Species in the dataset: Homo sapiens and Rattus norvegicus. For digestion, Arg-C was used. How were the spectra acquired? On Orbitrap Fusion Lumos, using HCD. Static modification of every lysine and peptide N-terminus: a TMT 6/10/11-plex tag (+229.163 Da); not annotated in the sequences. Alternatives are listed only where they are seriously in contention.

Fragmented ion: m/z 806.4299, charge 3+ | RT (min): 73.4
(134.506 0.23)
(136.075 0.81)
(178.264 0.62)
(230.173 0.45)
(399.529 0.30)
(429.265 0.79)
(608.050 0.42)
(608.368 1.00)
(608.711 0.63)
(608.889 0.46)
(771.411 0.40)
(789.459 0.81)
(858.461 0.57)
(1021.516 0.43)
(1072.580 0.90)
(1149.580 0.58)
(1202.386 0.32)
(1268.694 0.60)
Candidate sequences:
1. AQPSSASYQPVPADPFAIVSR, probability 0.90
Elemental formula: C106[13C]4H170N27[15N]O33
Monoisotopic mass: 2416.2590 Da
Error: +3.7 ppm
Intensity explained: 57%
Cleavages seen: 7 of 20
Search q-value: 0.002
Measured neutral mass: 2416.268 Da
Order not shown by the fragments: A1-Q2, P3-A6, P10-V11, P12-D14, P15-R21
Peaks accounted for: immonium Y (136.08); b2 (429.27); b6 (771.41); y7 (789.46); b7 (858.46); b8 (1021.52); y10 (1072.58); b9 (1149.58); y12 (1268.69)